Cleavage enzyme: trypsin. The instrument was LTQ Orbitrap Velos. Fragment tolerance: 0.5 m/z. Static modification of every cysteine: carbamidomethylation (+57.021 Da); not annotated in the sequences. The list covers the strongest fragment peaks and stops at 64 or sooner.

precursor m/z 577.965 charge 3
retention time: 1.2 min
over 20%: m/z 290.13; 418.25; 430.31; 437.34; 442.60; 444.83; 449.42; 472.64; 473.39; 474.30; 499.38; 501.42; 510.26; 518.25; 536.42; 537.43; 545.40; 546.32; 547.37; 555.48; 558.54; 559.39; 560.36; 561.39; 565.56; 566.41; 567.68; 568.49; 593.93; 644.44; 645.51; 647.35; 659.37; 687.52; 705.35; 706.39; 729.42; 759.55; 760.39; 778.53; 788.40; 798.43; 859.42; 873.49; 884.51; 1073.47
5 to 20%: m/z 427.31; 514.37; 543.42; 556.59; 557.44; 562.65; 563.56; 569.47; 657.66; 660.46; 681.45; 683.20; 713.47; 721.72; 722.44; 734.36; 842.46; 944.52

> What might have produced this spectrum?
{"LM[Oxidation]TDGILLAEIQQDR": "high, 99%"}

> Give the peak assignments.
290.13 → y2
418.25 → y3
546.32 → y4
659.37 → y5
788.40 → y6
859.42 → y7
430.31 → y7++
543.42 → y9++
647.35 → b6
760.39 → b7
873.49 → b8
437.34 → b8++
944.52 → b9
472.64 → b9++
537.43 → b10++
593.93 → b11++
842.46 → y7-NH3
547.37 → y4 13C
660.46 → y5 13C

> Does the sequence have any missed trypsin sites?
Zero missed sites.